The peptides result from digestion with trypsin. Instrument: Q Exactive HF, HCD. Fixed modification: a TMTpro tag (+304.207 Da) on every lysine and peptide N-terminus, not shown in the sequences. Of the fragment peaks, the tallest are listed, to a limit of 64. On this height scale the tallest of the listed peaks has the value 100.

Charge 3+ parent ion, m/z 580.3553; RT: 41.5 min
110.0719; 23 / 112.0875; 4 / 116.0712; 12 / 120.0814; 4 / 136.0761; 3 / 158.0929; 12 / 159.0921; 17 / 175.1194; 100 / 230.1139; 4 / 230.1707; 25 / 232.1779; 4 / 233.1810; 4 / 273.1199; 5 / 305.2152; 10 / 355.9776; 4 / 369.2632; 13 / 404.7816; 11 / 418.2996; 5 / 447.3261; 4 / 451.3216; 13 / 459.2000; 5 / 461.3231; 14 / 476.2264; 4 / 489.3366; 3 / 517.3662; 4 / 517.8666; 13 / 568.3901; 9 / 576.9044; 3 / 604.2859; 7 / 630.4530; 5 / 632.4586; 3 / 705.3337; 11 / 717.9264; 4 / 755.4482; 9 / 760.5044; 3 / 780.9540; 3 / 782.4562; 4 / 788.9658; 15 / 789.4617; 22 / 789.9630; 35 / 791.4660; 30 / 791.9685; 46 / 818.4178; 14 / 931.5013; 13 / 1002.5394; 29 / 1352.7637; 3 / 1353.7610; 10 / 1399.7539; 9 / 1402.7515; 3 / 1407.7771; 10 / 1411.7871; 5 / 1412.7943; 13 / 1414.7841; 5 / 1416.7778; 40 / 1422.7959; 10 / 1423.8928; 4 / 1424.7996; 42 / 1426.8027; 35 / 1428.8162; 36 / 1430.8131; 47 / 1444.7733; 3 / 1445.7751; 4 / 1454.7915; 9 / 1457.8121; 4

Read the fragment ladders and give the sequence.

The precursor m/z of 580.3553 at charge 3+ translates to a neutral mass of 1738.044 Da.

The y series goes from the C-terminus, and its starting value is water plus a proton (19.018):
y1 175.1194: +156.1016 = R
y3 476.2264: +301.1070 = a gap (could be D + W, in either order)
y4 604.2859: +128.0595 = Q
y5 705.3337: +101.0478 = T
y6 818.4178: +113.0841 = L/I
y7 931.5013: +113.0835 = L/I
y8 1002.5394: +71.0381 = A
How far from the last y ion to MH+? 736.51 = K(+304.21) with the terminal +304.21

Together the steps give KALLTQ[301.1070 Da]R, with each open stretch written as its mass. L is written for L/I.

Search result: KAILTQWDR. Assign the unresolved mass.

301.1070 Da is WD, whose residues add up to 301.106.
Its calculated mass is 1738.039 Da, and the precursor gives 1738.044.

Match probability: 0.99
Marked peaks: y1 = 175.1194; y8 = 1002.5394; immonium W = 159.0921; b3²⁺ = 461.3231; y6 = 818.4178; y7 = 931.5013; b4²⁺ = 517.8666; b1²⁺ = 369.2632; y1-NH3 = 158.0929; y5 = 705.3337; b2²⁺ = 404.7816; intact tag = 305.2152; b5²⁺ = 568.3901; y4 = 604.2859; y2-NH3 = 273.1199; y3-NH3 = 459.2000; immonium R-NH3 = 112.0875; y3 = 476.2264